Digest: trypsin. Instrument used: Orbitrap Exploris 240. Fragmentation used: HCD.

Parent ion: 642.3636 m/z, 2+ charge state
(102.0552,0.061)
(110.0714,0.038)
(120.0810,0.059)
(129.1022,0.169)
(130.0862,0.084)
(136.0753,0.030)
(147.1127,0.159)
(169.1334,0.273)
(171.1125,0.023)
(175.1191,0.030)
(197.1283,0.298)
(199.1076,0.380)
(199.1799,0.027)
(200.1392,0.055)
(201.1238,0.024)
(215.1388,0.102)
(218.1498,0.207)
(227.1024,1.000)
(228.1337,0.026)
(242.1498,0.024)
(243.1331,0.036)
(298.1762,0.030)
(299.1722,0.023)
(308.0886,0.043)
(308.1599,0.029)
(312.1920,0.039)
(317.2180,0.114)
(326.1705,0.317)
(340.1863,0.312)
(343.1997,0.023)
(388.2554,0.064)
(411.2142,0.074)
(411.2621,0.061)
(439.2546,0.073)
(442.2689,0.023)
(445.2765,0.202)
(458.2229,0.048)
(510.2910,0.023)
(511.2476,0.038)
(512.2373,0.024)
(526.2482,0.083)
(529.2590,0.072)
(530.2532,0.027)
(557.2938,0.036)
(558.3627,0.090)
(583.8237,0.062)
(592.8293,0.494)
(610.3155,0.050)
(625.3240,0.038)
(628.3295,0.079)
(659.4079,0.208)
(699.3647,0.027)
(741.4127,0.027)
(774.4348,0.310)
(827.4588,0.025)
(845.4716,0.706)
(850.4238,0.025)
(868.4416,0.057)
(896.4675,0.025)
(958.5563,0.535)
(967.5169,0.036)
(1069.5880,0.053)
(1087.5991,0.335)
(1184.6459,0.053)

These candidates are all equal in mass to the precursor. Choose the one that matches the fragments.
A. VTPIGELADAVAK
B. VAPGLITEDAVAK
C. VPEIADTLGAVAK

Answer: C
Matched b and y ions per candidate: 11 for A, 9 for B and 20 for C.

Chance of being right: 99%
Annotated peaks: imm E = 102.0552, y1-H2O+ = 129.1022, y1-NH3+ = 130.0862, y1+ = 147.1127, a2+ = 169.1334, int LG = 171.1125, b2+ = 197.1283, int PE-CO = 199.1076, y2-H2O+ = 200.1392, y2-NH3+ = 201.1238, int TL = 215.1388, y2+ = 218.1498, int PE = 227.1024, int GAV = 228.1337, int LGA = 242.1498, int EI = 243.1331, a3+ = 298.1762, int GAVA = 299.1722, b3-H2O+ = 308.1599, y3+ = 317.2180, b3+ = 326.1705, int PEI = 340.1863, int TLGA = 343.1997, y4+ = 388.2554, a4+ = 411.2621, b4+ = 439.2546, y5+ = 445.2765, b5+ = 510.2910, int PEIAD = 526.2482, y6+ = 558.3627, y12-H2O++ = 583.8237, y12++ = 592.8293, b6+ = 625.3240, y7+ = 659.4079, y8+ = 774.4348, y9-H2O+ = 827.4588, y9+ = 845.4716, b9+ = 896.4675, y10+ = 958.5563, b10+ = 967.5169, y11-H2O+ = 1069.5880, y11+ = 1087.5991, y12+ = 1184.6459